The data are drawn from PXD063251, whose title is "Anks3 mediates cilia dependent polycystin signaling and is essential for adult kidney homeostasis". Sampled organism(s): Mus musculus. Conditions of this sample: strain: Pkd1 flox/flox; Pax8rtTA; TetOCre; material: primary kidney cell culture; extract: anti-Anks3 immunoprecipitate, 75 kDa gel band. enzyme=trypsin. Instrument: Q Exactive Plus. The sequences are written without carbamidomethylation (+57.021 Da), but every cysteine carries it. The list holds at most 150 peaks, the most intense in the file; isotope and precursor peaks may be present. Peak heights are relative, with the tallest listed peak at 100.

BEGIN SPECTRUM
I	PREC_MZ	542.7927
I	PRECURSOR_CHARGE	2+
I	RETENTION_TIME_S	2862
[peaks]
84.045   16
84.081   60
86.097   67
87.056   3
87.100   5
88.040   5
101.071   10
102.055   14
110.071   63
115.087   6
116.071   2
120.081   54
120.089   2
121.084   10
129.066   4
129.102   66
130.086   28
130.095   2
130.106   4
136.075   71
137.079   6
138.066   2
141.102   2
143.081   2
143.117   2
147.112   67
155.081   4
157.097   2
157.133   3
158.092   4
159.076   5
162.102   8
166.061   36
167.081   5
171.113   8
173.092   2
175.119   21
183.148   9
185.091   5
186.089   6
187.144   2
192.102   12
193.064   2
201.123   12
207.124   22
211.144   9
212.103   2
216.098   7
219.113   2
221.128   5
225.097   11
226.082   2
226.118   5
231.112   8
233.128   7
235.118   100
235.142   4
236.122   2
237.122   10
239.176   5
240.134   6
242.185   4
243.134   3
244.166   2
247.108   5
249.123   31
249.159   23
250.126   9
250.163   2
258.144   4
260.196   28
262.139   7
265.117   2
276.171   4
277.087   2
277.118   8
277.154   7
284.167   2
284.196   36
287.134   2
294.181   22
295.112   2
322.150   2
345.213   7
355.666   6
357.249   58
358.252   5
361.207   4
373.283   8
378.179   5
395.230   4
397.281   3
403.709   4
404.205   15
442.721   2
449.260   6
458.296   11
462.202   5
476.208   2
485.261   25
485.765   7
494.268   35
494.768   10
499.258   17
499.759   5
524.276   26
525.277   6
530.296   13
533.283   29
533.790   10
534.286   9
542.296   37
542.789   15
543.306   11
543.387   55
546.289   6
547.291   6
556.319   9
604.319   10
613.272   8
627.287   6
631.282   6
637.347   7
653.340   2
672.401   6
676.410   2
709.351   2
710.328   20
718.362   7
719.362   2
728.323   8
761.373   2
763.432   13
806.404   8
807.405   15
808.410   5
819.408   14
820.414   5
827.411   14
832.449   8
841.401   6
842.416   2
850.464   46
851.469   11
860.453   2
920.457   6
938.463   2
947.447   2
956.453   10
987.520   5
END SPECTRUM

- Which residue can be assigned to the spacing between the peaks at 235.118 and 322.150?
  That is a gap of 87.032, so it matches serine (S) (residue mass 87.032).

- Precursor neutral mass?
  From (m/z − 1.00728) × 2 we get 1083.571 Da.

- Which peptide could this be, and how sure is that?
    PHSSAFTPLK, 99%

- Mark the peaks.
  147.112 -> y1 +K, 260.196 -> y2 +L, 357.249 -> y3 +P, 458.296 -> y4 +T, 763.432 -> y7 +SAF, 850.464 -> y8 +S, 987.520 -> y9 +H, 494.268 -> y9^2, 235.118 -> b2 +PH, 322.150 -> b3 +S, 627.287 -> b6 +SAF, 938.463 -> b9 +TPL, 129.102 -> y1-H2O, 130.086 -> y1-NH3, 242.185 -> y2-H2O, 294.181 -> y5-H2O^2, 832.449 -> y8-H2O, 485.261 -> y9-H2O^2, 710.328 -> b7-H2O, 355.666 -> b7-H2O^2, 920.457 -> b9-H2O, 207.124 -> a2, 542.789 -> precursor^2, 159.076 -> internal SA, 183.148 -> internal PL-CO, 211.144 -> internal PL, 219.113 -> internal AF, 221.128 -> internal FT-CO, 225.097 -> internal HS, 231.112 -> internal FT-H2O, 249.123 -> internal FT, 84.081 -> K-NH3 immonium, 86.097 -> L/I immonium, 110.071 -> H immonium, 120.081 -> F immonium, 87.100 -> L/I immonium iso1, 121.084 -> F immonium iso1, 130.106 -> y1-H2O iso1, 236.122 -> b2 iso1, 250.126 -> internal FT iso1, 358.252 -> y3 iso1, 485.765 -> y9-H2O^2 iso1, 494.768 -> y9^2 iso1, 851.469 -> y8 iso1